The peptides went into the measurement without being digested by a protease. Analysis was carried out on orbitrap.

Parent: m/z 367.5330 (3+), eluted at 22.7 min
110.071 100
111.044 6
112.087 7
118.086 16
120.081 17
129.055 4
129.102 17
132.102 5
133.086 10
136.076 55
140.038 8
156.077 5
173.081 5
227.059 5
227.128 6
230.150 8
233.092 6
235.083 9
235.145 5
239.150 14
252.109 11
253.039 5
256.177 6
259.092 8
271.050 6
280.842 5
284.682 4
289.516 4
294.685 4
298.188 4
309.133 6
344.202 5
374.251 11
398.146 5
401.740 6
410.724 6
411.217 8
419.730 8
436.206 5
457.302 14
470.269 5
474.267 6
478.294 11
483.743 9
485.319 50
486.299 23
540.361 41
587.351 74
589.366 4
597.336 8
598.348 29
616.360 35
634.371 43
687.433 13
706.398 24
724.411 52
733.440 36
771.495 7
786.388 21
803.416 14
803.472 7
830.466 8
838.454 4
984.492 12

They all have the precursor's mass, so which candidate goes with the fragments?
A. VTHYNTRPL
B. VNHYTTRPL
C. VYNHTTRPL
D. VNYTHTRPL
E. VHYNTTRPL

Choice C, VYNHTTRPL.

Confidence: confident
Fragment annotation: immonium H = 110.071, immonium R-NH3 = 112.087, y_1 = 132.102, immonium Y = 136.076, a_2 = 235.145, y_7-H2O++ = 410.724, y_7-NH3++ = 411.217, y_7++ = 419.730, y_4 = 486.299, y_5 = 587.351, y_6-H2O = 706.398, y_6 = 724.411, y_7 = 838.454, y_8-NH3 = 984.492